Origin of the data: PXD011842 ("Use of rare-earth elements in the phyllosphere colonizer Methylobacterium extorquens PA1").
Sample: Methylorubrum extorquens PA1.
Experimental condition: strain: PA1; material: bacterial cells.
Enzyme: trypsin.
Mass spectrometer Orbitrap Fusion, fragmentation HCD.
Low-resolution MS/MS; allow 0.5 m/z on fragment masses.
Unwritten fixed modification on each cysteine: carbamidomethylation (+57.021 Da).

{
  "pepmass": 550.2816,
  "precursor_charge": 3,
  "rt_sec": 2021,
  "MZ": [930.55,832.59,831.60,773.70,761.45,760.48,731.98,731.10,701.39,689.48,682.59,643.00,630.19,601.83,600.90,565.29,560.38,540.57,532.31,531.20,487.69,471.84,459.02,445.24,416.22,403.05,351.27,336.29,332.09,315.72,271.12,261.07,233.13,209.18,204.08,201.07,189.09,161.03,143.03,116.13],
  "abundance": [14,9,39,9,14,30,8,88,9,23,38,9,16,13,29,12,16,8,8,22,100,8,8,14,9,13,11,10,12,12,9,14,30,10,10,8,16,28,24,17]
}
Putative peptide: STPYAAQVAAEDAARK
Match probability: 99%
PTMs: none
Molecular formula: C70H113N21O25
Theoretical neutral mass: 1647.8216 Da
Bonds covered: 9 of 15
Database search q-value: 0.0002
Source protein: Small ribosomal subunit protein uS11 (rpsK, A9W4R7)
Protein positions: 58-73
Protein's organism: Methylorubrum extorquens
Neutral mass: 1647.823 Da
Residues whose order the peaks leave open: S1-T2, A6-Q7, D12-K16
Ions assigned:
m/z 560.38: y5+
m/z 689.48: y6+
m/z 760.48: y7+
m/z 831.60: y8+
m/z 416.22: y8++
m/z 930.55: y9+
m/z 565.29: y11++
m/z 600.90: y12++
m/z 682.59: y13++
m/z 731.10: y14++
m/z 487.69: y14+++
m/z 189.09: b2+
m/z 701.39: b7-H2O+
m/z 471.84: b10-H2O++
m/z 161.03: a2+
m/z 445.24: y4+ or b9++
m/z 761.45: y7+ iso1
m/z 832.59: y8+ iso1